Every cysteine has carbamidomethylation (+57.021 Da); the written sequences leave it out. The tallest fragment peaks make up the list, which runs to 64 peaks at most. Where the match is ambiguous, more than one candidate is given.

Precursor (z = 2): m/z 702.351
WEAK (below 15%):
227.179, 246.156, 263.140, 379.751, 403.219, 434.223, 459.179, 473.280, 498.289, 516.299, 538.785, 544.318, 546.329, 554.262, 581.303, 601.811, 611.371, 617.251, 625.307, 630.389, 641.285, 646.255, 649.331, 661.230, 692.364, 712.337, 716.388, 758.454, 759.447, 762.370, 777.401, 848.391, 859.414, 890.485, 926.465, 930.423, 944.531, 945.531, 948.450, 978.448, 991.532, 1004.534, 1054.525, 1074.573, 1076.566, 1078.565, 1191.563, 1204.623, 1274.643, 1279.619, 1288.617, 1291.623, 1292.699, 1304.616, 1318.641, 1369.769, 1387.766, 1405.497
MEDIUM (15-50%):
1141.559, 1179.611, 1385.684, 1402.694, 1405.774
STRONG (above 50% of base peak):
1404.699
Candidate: VYSQK[hydroxyisobutyryl]SAMFEK
Probability correct: 0.40
Other candidates: something else - 0.60
Annotated peaks: {"1141.559": "y_9", "712.337": "y_6", "926.465": "y_7", "1304.616": "y_10", "1054.525": "y_8", "692.364": "b_5", "762.370": "b_6-NH3", "263.140": "b_2", "625.307": "y_5", "554.262": "y_4"}

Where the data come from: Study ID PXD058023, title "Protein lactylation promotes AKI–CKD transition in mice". The sample was taken from Mus musculus. Experimental condition: material: kidney. Proteins were proteolysed with trypsin. MS instrument: timsTOF Pro. The peak lists were processed by MaxQuant, which moves fragments of known charge to their 1+ m/z.